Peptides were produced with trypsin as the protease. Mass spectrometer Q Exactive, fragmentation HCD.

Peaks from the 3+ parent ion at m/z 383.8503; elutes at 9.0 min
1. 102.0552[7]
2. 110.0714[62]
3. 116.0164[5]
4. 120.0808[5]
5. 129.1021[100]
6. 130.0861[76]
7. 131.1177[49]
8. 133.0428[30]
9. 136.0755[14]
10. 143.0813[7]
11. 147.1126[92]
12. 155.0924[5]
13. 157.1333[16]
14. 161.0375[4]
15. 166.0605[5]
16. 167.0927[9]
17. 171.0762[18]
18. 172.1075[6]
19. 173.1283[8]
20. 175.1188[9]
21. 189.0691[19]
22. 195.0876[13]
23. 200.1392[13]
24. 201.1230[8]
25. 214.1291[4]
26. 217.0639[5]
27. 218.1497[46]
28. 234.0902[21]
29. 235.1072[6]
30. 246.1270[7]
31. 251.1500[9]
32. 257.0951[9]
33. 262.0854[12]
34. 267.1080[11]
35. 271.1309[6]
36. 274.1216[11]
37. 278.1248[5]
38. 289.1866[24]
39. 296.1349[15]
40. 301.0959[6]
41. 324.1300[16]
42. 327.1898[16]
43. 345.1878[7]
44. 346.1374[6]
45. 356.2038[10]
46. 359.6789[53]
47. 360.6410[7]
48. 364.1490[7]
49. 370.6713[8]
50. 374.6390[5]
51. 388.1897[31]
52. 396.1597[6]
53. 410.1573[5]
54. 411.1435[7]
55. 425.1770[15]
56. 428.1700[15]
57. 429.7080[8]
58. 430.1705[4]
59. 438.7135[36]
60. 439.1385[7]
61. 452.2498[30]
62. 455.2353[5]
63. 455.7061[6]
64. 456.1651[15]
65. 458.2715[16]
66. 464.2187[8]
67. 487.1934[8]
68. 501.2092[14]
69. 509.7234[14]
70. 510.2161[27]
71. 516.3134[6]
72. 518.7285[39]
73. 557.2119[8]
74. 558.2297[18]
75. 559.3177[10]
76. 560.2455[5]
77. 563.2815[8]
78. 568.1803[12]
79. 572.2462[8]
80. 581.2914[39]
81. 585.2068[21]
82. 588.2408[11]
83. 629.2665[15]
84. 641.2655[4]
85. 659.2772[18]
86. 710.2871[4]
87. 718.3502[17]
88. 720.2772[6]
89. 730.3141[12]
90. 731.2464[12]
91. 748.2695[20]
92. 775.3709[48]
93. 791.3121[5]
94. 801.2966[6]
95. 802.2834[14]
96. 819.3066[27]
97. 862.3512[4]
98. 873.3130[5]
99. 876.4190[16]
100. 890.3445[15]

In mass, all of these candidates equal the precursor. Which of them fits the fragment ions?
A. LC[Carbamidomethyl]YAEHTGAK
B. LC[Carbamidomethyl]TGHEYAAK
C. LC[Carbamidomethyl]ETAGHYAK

Choose B, LC[Carbamidomethyl]TGHEYAAK. b and y ion matches: 6 for A, 13 for B and 6 for C.

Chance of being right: 99%
Assigned peaks:
129.10,y1-H2O
147.11,y1
130.09,y1-NH3
110.07,imm. H
359.68,y6^2
775.37,y7
218.15,y2
518.73,y9^2
581.29,y5
438.71,y8^2
388.19,y7^2
133.04,imm. C(cam)
452.25,y4
510.22,y9-NH3^2
289.19,y3
234.09,C[Carbamidomethyl]T-CO internal
718.35,y6
324.13,GHE internal
876.42,y8
296.13,TGH internal
456.17,C[Carbamidomethyl]TGH internal
425.18,TGHE internal
509.72,y9-H2O^2
501.21,HEYA internal
136.08,imm. Y
200.14,y2-H2O
195.09,GH internal
262.09,C[Carbamidomethyl]T internal
274.12,b2
267.11,HE internal
167.09,GH-CO internal
201.12,y2-NH3
563.28,y5-H2O
429.71,y8-H2O^2
487.19,GHEY internal
102.06,imm. E
143.08,AA internal
246.13,a2
364.15,EYA internal
235.11,YA internal
346.14,EYA-H2O internal
278.12,TGH-H2O internal
430.17,HEY internal